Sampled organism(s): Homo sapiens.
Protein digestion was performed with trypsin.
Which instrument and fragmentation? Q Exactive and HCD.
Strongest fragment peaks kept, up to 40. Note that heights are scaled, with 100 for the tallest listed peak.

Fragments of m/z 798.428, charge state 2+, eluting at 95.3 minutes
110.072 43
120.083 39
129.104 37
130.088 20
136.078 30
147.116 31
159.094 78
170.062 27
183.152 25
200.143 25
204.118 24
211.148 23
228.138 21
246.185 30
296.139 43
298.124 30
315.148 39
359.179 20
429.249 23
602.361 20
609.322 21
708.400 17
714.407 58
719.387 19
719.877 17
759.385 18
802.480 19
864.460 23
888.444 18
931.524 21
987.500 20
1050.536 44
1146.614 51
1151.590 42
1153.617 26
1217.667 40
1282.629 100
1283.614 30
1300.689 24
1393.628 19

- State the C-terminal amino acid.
  Lysine, K.

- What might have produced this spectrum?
  GTHFNFAIVFTDVK (confidence 99%)

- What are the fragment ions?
  147.116: y1; 246.185: y2; 609.322: y5; 708.400: y6; 1153.617: y10; 1300.689: y11; 719.387: y12^2; 296.139: b3; 888.444: b8; 987.500: b9; 129.104: y1-H2O; 130.088: y1-NH3; 110.072: immonium H; 120.083: immonium F

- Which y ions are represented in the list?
  y1, y2, y5, y6, y10, y11 and y12.

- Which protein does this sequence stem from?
  Histone deacetylase complex subunit SAP18 (SAP18, O00422), residues 84 to 97.

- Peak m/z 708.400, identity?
  What appears at m/z 708.400 is y6, namely the last 6 residues (VFTDVK), charge 1+.